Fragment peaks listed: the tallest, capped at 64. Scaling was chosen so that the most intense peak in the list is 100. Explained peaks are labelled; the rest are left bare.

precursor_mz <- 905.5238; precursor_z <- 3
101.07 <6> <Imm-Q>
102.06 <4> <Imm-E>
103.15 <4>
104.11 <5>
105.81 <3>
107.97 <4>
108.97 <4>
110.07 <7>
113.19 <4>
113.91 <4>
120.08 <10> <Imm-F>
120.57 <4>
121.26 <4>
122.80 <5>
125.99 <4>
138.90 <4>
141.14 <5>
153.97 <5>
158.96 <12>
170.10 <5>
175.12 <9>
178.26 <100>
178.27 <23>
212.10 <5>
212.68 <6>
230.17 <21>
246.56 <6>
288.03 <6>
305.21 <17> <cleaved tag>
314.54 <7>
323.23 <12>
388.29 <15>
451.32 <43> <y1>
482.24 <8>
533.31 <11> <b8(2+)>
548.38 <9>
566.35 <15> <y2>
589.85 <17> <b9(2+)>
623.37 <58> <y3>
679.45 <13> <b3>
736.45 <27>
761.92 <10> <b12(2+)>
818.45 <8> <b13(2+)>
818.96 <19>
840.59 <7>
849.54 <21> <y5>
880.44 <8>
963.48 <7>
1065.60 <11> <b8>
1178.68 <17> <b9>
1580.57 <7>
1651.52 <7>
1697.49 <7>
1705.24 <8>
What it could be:
1. [+304.2071]-KFVGGSGQISEQIMVLLGDK[+304.2071] 50%
2. K[+304.2071]FVGGSGQISEQIMVLLGDK[+304.2071] 45%
These differ only in where the modification sits.

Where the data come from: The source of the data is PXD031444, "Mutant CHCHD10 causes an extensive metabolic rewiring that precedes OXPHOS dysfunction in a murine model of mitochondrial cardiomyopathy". The sample comes from Mus musculus. The study asks how mutant CHCHD10 drives metabolic rewiring and the mitochondrial integrated stress response in the heart before bioenergetic failure. Heart tissue from CHCHD10 knock-in mutant mice and wild-type controls was profiled by proteomics. Sample details: material: heart. The proteins were cleaved with trypsin. Acquisition: HCD on Orbitrap Fusion Lumos.